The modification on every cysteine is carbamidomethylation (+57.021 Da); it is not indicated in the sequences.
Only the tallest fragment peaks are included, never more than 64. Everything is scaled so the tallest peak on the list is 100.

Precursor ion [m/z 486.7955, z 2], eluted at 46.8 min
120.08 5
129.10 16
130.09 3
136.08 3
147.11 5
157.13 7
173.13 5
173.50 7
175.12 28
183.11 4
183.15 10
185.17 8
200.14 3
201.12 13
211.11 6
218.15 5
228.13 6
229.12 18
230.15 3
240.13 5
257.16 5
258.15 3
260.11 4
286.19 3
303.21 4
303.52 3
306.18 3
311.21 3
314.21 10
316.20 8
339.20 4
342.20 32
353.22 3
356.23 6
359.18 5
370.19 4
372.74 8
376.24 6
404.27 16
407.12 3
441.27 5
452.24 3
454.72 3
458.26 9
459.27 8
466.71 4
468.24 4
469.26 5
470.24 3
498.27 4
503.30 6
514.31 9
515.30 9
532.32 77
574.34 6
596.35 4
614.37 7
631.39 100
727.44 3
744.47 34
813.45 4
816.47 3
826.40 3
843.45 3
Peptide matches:
* [+27.9949]-SLLVQTKR | 85%
Calculated monoisotopic mass: 971.5764 Da | Error: +0.1 ppm | Intensity explained: 64% | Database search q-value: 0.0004 | Neutral mass: 971.576 Da
Fragment matches: y1 175.12, y2 303.21, y4 532.32, y5 631.39, y5^2 316.20, y6 744.47, y6^2 372.74, b2 229.12, b3 342.20, b4 441.27, y2-NH3 286.19, y4-H2O 514.31, y4-NH3 515.30, y4-NH3^2 258.15, y5-NH3 614.37, y6-NH3 727.44, b2-H2O 211.11, a2 201.12, a3 314.21, VQ-CO internal 200.14, VQ internal 228.13, TK internal 230.15

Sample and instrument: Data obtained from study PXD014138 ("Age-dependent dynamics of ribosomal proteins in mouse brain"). Sampled organism(s): Mus musculus. Conditions of this sample: strain: CD-1 IGS. Protease for the digest: trypsin. Run on Orbitrap Fusion.